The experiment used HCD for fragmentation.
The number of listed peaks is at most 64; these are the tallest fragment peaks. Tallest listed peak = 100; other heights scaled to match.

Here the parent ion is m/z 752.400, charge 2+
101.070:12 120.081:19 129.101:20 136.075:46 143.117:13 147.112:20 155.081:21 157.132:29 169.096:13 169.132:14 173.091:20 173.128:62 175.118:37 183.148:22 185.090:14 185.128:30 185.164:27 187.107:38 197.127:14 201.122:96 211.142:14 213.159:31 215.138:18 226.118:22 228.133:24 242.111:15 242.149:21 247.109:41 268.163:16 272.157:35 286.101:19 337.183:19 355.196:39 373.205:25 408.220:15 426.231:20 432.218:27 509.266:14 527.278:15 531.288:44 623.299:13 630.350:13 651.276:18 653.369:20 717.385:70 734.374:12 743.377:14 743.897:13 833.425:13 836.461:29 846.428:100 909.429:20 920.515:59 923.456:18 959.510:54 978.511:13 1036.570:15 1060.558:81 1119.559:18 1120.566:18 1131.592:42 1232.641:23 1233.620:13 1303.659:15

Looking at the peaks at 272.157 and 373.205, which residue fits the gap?
The residue mass of threonine (T) is 101.048, which matches the gap of 101.048.

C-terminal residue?
That is arginine (R).

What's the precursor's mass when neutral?
The neutral mass is 1502.785 Da, from (m/z − 1.00728) × 2.

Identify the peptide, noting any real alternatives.
SLATATLESVVQER
Estimated confidence: confident, 99%

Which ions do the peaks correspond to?
- 101.070: imm(Q)
- 155.081: internal AT-H2O
- 157.132: internal LA-CO
- 169.096: internal SV-H2O
- 173.091: internal AT
- 173.128: a2
- 175.118: y1
- 185.128: internal LA
- 187.107: internal SV
- 197.127: internal TL-H2O
- 201.122: b2
- 215.138: internal TL
- 228.133: internal VQ
- 272.157: b3
- 355.196: b4-H2O
- 373.205: b4
- 426.231: b5-H2O
- 432.218: y3
- 527.278: b6-H2O
- 531.288: y4
- 630.350: y5
- 717.385: y6
- 846.428: y7
- 959.510: y8
- 1060.558: y9
- 1131.592: y10
- 1232.641: y11

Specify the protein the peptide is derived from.
DNA-directed RNA polymerase III subunit RPC3 (POLR3C, Q9BUI4), residues 344 to 357.

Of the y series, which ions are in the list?
y1, y3, y4, y5, y6, y7, y8, y9, y10 and y11.

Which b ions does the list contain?
b2, b3 and b4.